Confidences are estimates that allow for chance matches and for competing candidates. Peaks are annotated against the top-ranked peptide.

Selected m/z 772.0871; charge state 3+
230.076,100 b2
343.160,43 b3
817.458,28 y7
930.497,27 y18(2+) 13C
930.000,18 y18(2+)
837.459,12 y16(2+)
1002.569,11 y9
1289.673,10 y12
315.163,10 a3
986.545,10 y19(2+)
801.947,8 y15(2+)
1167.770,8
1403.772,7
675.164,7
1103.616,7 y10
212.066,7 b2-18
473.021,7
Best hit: DNILNAASILDATGKPLSTLMR - 0.90
Calculated mass: 2313.2362 Da
Mass error: +1.4 ppm
Protein's organism: Saccharomyces cerevisiae

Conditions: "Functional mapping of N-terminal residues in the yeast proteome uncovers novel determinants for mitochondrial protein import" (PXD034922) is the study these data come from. The sample comes from Saccharomyces cerevisiae. Protease used: trypsin. Recorded with HCD fragmentation (instrument: Q Exactive).